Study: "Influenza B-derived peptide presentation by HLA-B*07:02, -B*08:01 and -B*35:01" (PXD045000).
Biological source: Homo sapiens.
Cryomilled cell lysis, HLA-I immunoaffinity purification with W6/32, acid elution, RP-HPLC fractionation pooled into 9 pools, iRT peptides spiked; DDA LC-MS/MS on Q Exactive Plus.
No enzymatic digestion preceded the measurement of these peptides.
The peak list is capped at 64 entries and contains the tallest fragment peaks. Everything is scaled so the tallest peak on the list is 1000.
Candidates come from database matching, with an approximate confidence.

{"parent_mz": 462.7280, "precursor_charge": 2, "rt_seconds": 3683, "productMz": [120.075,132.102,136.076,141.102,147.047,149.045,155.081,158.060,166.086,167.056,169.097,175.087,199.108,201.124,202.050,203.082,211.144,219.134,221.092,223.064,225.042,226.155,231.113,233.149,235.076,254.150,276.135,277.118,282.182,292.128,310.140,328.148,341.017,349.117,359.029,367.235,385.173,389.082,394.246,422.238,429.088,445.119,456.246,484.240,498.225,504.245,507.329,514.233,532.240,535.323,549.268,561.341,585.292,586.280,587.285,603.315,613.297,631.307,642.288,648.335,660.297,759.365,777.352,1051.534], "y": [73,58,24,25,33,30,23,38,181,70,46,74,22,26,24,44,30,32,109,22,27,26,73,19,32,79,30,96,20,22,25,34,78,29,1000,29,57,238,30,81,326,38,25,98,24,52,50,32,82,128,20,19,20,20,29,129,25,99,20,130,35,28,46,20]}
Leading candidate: VPTEGFQF
Confidence: fairly high
Close rivals: none in contention
Mods: none; Molecular formula: C44H61N9O13; Calculated mass: 923.4389 Da; Error: +2.8 ppm; Intensity explained: 16%; Cleavages seen: 3 of 7; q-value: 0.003; From protein: Importin subunit alpha-3 (KPNA4, O00629); Position in protein: 514-521; Taxon: Homo sapiens; Neutral mass: 923.441 Da; Order not fixed by the main ion series: V1-G5
Explained peaks: 166.086 y1 +F, 484.240 b5, 631.307 b6 +F, 759.365 b7 +Q, 276.135 y2-H2O, 277.118 y2-NH3, 613.297 b6-H2O, 456.246 a5, 603.315 a6